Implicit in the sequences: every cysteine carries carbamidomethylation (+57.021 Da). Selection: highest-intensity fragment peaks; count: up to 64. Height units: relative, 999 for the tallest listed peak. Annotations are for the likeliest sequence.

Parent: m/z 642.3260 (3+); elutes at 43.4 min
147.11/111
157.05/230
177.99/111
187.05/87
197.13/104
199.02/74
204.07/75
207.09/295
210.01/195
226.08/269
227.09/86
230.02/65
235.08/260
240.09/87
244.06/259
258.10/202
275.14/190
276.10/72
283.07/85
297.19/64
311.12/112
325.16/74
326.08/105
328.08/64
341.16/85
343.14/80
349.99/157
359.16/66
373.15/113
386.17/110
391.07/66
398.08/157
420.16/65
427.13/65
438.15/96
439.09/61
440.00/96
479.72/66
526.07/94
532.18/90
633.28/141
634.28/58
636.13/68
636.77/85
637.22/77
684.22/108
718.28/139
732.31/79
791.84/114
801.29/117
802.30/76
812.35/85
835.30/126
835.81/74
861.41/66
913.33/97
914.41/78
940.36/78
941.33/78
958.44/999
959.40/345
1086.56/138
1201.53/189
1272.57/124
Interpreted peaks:
y1 147.11
y2 275.14
y4 532.18
y5 633.28
y6 732.31
y7 861.41
y8 958.44
y8^2 479.72
y9 1086.56
y10 1201.53
y11 1272.57
y11^2 636.77
y12^2 718.28
y13^2 791.84
y14^2 835.30
y16^2 913.33
b2 157.05
b4 343.14
b8^2 420.16
y2-NH3 258.10
y3-H2O 386.17
y8-H2O 940.36
b4-H2O 325.16
y5 isotope 634.28
y8 isotope 959.40
Candidate: VGVSFYADKPEVTQEQK
Reliability: 99%
Error: -0.8 ppm | Peptide ends: one end was not made by the enzyme

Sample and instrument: The peptides result from digestion with trypsin. MS/MS fragmentation: HCD. Fragments were measured at unit resolution, so match them within 0.5 m/z.